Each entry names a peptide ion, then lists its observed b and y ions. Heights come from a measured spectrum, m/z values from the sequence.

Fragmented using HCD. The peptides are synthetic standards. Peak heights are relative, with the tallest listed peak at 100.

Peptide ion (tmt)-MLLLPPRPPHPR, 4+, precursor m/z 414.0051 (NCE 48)
175.119	18	y1
205.119	1	y3^2+
253.645	1	y4^2+
272.172	17	y2
302.172	5	y5^2+
361.211	100	b1
380.222	1	y6^2+
409.231	4	y3
428.749	7	y7^2+
474.295	69	b2
477.275	6	y8^2+
506.283	9	y4
587.379	15	b3
603.336	26	y5

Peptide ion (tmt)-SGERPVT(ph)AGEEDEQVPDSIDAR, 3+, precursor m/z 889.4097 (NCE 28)
175.119	11	y1
246.156	100	y2
317.202	4	b1
330.187	15	b4^2+
361.183	5	y3
387.193	6	y7^2+
428.248	13	b6^2+
474.267	2	y4
503.266	5	b3
554.273	3	b8^2+
561.299	37	y5
582.784	4	b9^2+
647.306	10	b10^2+
659.367	5	b4
676.326	3	y6
711.827	11	b11^2+
769.340	15	b12^2+
773.379	64	y7
833.862	7	b13^2+
872.447	12	y8
897.891	17	b14^2+
947.425	21	b15^2+
1000.506	8	y9
1053.465	7	b17^2+
1129.548	16	y10
1211.036	8	b20^2+
1244.575	4	y11
1373.618	5	y12
1559.682	5	y14
1630.719	9	y15

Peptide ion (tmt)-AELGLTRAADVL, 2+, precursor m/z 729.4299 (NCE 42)
132.102	2	y1
231.170	7	y2
301.207	25	b1
430.250	46	b2
485.798	17	b7^2+
521.316	4	b8^2+
543.334	22	b3
556.835	7	b9^2+
600.355	53	b4
614.348	100	b10^2+
644.373	5	y6
663.883	3	b11^2+
713.440	47	b5
745.420	5	y7
814.487	14	b6
858.504	3	y8
915.526	15	y9
1028.610	13	y10
1157.652	7	y11
1227.689	2	b10

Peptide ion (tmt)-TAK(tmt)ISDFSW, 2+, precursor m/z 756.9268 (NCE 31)
205.097	2	y1
292.129	4	y2
331.218	3	b1
402.255	2	b2
436.802	7	b4^2+
480.318	5	b5^2+
537.832	100	b6^2+
611.366	22	b7^2+
654.882	32	b8^2+
759.513	2	b3
872.597	1	b4
1074.656	4	b6
1111.599	2	y7
1182.636	3	y8
1221.724	1	b7
1308.756	1	b8

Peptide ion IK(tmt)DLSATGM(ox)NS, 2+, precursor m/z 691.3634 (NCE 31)
220.093	37	y2
367.128	23	y3
424.150	17	y4
471.349	20	b2
508.303	22	b8^2+
525.197	22	y5
581.821	18	b9^2+
586.376	43	b3
638.842	16	b10^2+
699.460	45	b4
786.492	70	b5
857.529	100	b6
958.577	90	b7
1015.599	50	b8
1162.634	25	b9

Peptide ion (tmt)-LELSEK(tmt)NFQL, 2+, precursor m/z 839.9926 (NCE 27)
260.160	2	y2
343.254	21	b1
472.297	21	b2
521.272	2	y4
579.860	9	b6^2+
585.381	15	b3
636.882	16	b7^2+
672.413	5	b4
710.416	40	b8^2+
774.445	100	b9^2+
801.456	11	b5
878.530	12	y5
1007.572	2	y6
1094.604	8	y7
1207.688	9	y8
1336.731	9	y9

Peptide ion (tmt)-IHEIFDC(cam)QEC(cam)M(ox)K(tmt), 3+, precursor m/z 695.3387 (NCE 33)
240.660	12	b2^2+
262.159	4	y2^2+
305.182	72	b3^2+
342.175	28	y3^2+
343.254	21	b1
361.724	55	b4^2+
376.276	71	y1
406.696	1	y4^2+
435.258	16	b5^2+
470.725	2	y5^2+
480.313	42	b2
492.771	98	b6^2+
523.311	42	y2
550.740	5	y6^2+
572.787	22	b7^2+
609.356	100	b3
636.816	21	b8^2+
681.788	1	y8^2+
683.342	60	y3
701.337	17	b9^2+
722.440	69	b4
781.352	2	b10^2+
812.384	35	y4
869.508	27	b5
940.443	7	y5
984.535	45	b6
1100.474	3	y6
1144.566	7	b7
1215.500	3	y7
1272.624	3	b8
1362.569	2	y8
1401.667	2	b9

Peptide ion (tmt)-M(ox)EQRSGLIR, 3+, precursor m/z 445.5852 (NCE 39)
175.119	75	y1
273.174	2	y5^2+
288.203	11	y2
351.224	3	y6^2+
377.206	6	b1
401.287	8	y3
415.254	100	y7^2+
458.309	25	y4
467.734	3	b6^2+
479.775	22	y8^2+
506.248	5	b2
524.276	10	b7^2+
545.341	39	y5
580.818	6	b8^2+

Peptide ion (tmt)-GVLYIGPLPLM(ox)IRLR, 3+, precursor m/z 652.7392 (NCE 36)
175.119	21	y1
222.656	1	y3^2+
279.198	4	y4^2+
287.192	6	b1
288.203	5	y2
386.260	15	b2
444.304	2	y3
457.784	11	y7^2+
499.344	43	b3
557.388	4	y4
562.852	4	y9^2+
591.363	6	y10^2+
647.905	2	y11^2+
662.407	92	b4
704.424	2	y5
729.437	1	y12^2+
775.492	29	b5
785.979	2	y13^2+
817.508	2	y6
832.513	100	b6
835.007	4	b13^2+
835.513	5	y14^2+
891.549	2	b14^2+
914.560	14	y7
929.566	1	b7
1027.645	2	y8
1042.650	19	b8
1124.697	1	y9
1181.719	3	y10

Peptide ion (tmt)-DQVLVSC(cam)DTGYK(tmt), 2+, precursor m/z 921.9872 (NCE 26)
345.197	44	b1
376.276	62	y1
473.256	31	b2
572.324	57	b3
685.408	67	b4
697.408	100	y4
784.477	86	b5
812.435	17	y5
871.509	19	b6
972.466	24	y6
1059.498	93	y7
1146.566	78	b8
1158.566	37	y8
1271.650	42	y9
1370.719	18	y10
1467.699	17	b11
1498.777	17	y11